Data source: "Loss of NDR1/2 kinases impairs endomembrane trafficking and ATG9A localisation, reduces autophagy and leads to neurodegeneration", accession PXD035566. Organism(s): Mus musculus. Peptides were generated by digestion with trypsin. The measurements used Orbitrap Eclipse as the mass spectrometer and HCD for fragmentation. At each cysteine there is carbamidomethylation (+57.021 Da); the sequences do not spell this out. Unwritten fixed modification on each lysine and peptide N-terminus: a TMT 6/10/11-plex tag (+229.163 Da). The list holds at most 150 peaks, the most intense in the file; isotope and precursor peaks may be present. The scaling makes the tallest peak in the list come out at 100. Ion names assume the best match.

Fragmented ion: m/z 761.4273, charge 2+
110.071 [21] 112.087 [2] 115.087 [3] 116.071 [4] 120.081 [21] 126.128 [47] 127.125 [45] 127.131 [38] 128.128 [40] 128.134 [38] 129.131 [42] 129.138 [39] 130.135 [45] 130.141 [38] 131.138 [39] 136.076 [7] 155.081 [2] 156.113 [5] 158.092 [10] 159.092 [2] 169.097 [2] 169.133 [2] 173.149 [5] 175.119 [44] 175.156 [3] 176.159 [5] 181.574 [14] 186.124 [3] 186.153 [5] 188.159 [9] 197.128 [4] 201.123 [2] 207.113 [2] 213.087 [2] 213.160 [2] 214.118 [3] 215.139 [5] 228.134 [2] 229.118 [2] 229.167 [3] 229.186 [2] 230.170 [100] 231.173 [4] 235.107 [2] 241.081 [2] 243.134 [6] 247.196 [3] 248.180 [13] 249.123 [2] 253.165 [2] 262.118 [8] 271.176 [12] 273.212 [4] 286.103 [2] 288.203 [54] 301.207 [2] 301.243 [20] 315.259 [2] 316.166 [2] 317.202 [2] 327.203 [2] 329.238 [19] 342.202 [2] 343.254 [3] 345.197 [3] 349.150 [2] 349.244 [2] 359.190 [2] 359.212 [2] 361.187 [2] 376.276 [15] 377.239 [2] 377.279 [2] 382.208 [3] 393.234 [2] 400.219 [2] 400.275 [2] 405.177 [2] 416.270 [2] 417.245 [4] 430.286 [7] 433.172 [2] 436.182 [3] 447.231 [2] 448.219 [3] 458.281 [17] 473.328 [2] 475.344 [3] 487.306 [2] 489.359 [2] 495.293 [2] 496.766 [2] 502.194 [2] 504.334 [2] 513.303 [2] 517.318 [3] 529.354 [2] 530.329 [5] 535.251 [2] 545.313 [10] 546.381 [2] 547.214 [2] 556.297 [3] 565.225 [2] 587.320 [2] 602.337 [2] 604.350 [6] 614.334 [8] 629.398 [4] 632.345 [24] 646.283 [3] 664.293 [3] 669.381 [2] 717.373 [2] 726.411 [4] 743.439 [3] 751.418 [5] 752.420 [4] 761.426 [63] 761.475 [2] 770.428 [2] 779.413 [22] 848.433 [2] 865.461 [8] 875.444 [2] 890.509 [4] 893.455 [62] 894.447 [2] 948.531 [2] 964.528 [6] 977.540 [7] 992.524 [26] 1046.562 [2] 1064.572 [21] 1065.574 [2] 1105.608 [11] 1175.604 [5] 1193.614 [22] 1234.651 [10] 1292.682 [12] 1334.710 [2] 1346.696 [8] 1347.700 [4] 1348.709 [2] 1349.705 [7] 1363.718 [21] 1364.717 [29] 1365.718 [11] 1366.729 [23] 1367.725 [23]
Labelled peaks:
* 175.12 = y1 +R
* 288.20 = y2 +I
* 417.25 = y3 +E
* 530.33 = y4 +L
* 629.40 = y5 +V
* 743.44 = y6 +N
* 890.51 = y7 +F
* 977.54 = y8 +S
* 1064.57 = y9 +S
* 1193.61 = y10 +E
* 329.24 = b1 +V
* 458.28 = b2 +E
* 545.31 = b3 +S
* 632.35 = b4 +S
* 779.41 = b5 +F
* 893.46 = b6 +N
* 992.52 = b7 +V
* 1105.61 = b8 +L
* 1234.65 = b9 +E
* 158.09 = y1-NH3
* 271.18 = y2-NH3
* 400.22 = y3-NH3
* 513.30 = y4-NH3
* 726.41 = y6-NH3
* 1046.56 = y9-H2O
* 1175.60 = y10-H2O
* 614.33 = b4-H2O
* 875.44 = b6-H2O
* 301.24 = a1
* 430.29 = a2
* 517.32 = a3
* 604.35 = a4
* 751.42 = a5
* 865.46 = a6
* 964.53 = a7
* 761.43 = prec(2+)
* 186.12 = internal NV-CO
* 207.11 = internal SF-CO
* 213.16 = internal VL
* 214.12 = internal NV
* 215.14 = internal LE-CO
* 235.11 = internal SF
* 243.13 = internal LE
* 262.12 = internal FN
* 327.20 = internal NVL
* 342.20 = internal VLE
* 349.15 = internal SFN
* 361.19 = internal FNV
* 436.18 = internal SSFN
* 448.22 = internal SFNV
* 112.09 = Imm-R-NH3
* 120.08 = Imm-F
* 230.17 = whole tag
* 126.13 = tag reporter
* 127.13 = tag reporter
* 127.13 = tag reporter
* 128.13 = tag reporter
* 128.13 = tag reporter
* 129.13 = tag reporter
* 129.14 = tag reporter
* 130.14 = tag reporter
* 130.14 = tag reporter
* 131.14 = tag reporter
* 231.17 = whole tag+i
* 752.42 = a5+i
* 1065.57 = y9+i
Top candidate: VESSFNVLEIR
P(correct): 0.99
Monoisotopic mass: 1520.8401 Da | Error: -0.1 ppm | Order not fixed by the main ion series: none